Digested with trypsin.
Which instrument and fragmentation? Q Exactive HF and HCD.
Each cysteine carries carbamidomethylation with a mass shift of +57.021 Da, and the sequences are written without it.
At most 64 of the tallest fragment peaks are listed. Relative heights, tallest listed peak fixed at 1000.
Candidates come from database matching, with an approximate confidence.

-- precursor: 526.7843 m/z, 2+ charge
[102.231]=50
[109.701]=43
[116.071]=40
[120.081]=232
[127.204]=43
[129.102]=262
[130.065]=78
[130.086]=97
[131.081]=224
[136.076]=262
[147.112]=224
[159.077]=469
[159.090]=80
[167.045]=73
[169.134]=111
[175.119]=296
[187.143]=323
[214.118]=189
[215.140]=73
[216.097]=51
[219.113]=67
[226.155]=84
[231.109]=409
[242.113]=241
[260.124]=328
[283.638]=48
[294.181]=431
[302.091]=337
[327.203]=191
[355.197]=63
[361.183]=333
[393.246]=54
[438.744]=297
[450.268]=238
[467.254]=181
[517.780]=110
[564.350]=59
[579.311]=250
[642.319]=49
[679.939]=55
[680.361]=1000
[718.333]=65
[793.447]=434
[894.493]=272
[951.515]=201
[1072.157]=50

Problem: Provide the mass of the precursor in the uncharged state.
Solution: Result 1051.554 Da; calc: (m/z − 1.00728) × 2.

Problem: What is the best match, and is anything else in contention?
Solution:
1. TGTLTEGVFK - 99%

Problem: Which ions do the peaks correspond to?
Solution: y1 147.112; y2 294.181; y3 393.246; y4 450.268; y5 579.311; y6 680.361; y7 793.447; y8 894.493; y9 951.515; b2 159.077; b3 260.124; y1-H2O 129.102; y1-NH3 130.086; y8-H2O++ 438.744; y9-H2O++ 467.254; b3-H2O 242.113; b4-H2O 355.197; b7-H2O 642.319; a2 131.081; precursor-H2O++ 517.780; internal TL-CO 187.143; internal TL 215.140; immonium F 120.081

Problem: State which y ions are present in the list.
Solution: y1, y2, y3, y4, y5, y6, y7, y8 and y9.

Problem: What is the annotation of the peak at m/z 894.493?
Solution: m/z 894.493 = y8; the last 8 residues (TLTEGVFK), charge 1+.